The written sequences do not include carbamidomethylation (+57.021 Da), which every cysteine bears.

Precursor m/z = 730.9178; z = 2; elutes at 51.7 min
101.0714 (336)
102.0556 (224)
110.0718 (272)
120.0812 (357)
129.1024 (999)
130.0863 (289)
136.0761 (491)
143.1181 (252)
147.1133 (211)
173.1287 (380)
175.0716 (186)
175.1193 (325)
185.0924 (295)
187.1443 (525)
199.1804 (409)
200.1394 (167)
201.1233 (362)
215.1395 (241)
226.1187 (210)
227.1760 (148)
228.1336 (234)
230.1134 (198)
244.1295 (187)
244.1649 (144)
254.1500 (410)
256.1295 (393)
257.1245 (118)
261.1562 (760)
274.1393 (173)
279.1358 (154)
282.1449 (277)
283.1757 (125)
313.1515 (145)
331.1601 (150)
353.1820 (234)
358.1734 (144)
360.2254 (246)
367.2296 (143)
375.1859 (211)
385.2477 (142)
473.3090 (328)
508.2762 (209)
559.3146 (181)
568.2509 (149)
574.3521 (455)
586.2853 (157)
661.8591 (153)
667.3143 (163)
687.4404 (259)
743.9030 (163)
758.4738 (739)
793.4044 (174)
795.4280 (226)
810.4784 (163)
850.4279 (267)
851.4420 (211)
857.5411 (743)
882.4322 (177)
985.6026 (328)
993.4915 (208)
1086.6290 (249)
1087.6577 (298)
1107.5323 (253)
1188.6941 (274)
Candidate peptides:
1. SSVTTQVALTLVNK [99%]
Modifications: none
Monoisotopic mass: 1459.8246 Da
Error: -2.4 ppm
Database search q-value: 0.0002
From protein: Cytosolic Fe-S cluster assembly factor CFD1 (CFD1, Q59YD9)
Residues: 32-45
Order not fixed by the main ion series: none
Explained peaks:
101.0714 (336) immonium Q
102.0556 (224) ?
110.0718 (272) ?
120.0812 (357) ?
129.1024 (999) y1-H2O
130.0863 (289) y1-NH3
136.0761 (491) ?
143.1181 (252) ?
147.1133 (211) y1
173.1287 (380) ?
175.0716 (186) b2
175.1193 (325) ?
185.0924 (295) ?
187.1443 (525) ?
199.1804 (409) ?
200.1394 (167) ?
201.1233 (362) ?
215.1395 (241) ?
226.1187 (210) ?
227.1760 (148) ?
228.1336 (234) ?
230.1134 (198) ?
244.1295 (187) y2-NH3
244.1649 (144) ?
254.1500 (410) ?
256.1295 (393) b3-H2O
257.1245 (118) ?
261.1562 (760) y2
274.1393 (173) b3
279.1358 (154) ?
282.1449 (277) ?
283.1757 (125) ?
313.1515 (145) internal TTQ-H2O
331.1601 (150) internal TTQ
353.1820 (234) ?
358.1734 (144) ?
360.2254 (246) y3
367.2296 (143) ?
375.1859 (211) b4
385.2477 (142) internal VALT
473.3090 (328) y4
508.2762 (209) ?
559.3146 (181) ?
568.2509 (149) ?
574.3521 (455) y5
586.2853 (157) b6-H2O
661.8591 (153) ?
667.3143 (163) ?
687.4404 (259) y6
743.9030 (163) ?
758.4738 (739) y7
793.4044 (174) ?
795.4280 (226) ?
810.4784 (163) ?
850.4279 (267) ?
851.4420 (211) ?
857.5411 (743) y8
882.4322 (177) ?
985.6026 (328) y9
993.4915 (208) ?
1086.6290 (249) ?
1087.6577 (298) ?
1107.5323 (253) ?
1188.6941 (274) ?

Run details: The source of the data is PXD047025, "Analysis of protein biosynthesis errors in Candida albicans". The sample under study is from Candida albicans. Experimental condition: strain: T0; genotype: wild type; material: cells; medium: YPD; time: exponential phase (OD 1.0-1.5). The protein sample was treated with trypsin for digestion. For these measurements the instrument was Q Exactive.